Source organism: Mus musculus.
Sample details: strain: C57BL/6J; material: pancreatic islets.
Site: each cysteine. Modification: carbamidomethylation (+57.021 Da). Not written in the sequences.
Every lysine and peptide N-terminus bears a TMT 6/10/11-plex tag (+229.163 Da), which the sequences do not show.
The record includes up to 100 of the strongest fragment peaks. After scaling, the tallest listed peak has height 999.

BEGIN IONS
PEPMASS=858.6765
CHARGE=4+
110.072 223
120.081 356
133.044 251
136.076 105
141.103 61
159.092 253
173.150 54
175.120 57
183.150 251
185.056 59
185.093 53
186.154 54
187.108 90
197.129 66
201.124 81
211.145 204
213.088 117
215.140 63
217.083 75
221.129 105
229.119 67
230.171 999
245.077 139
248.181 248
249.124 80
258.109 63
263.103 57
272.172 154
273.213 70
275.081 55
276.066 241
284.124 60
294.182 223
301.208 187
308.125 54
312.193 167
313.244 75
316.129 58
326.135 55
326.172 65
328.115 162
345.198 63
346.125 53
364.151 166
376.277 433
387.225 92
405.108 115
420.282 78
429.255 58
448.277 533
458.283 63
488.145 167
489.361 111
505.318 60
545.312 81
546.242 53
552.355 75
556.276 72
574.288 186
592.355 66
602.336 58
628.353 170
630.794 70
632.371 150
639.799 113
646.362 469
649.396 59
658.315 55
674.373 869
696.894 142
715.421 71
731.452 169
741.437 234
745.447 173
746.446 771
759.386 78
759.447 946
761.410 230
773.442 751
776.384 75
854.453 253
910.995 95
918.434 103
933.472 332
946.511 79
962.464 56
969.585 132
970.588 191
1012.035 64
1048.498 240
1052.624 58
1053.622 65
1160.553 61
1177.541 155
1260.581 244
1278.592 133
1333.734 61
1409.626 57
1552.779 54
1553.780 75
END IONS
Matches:
#1 AFPEVCN(deam)ETMMALWEECKPCLK, probability 99%
Mass error: +1.7 ppm
Share of listed intensity explained: 56%
Order not fixed by the main ion series: P3-E4
Interpreted peaks:
F immonium: 120.081
C(cam) immonium: 133.044
W immonium: 159.092
internal-EV-28: 201.124
internal-N(deam)E-28: 217.083
internal-EV: 229.119
whole tag: 230.171
internal-N(deam)E: 245.077
a1: 273.213
internal-CN(deam): 276.066
b1: 301.208
internal-WE: 316.129
internal-PEV: 326.172
internal-N(deam)ET-18: 328.115
internal-N(deam)ET: 346.125
y1: 376.277
internal-CN(deam)E: 405.108
a2: 420.282
b2: 448.277
y2: 489.361
y5^2: 552.355
y6^2: 632.371
y3: 649.396
b4: 674.373
y7^2: 696.894
a5: 745.447
y4: 746.446
y8^2: 761.410
b5: 773.442
internal-EECK: 776.384
y9^2: 854.453
y10^2: 910.995
b6: 933.472
y11^2: 946.511
y12^2: 1012.035
b7: 1048.498
b8: 1177.541
b9-18: 1260.581
b9: 1278.592
b10: 1409.626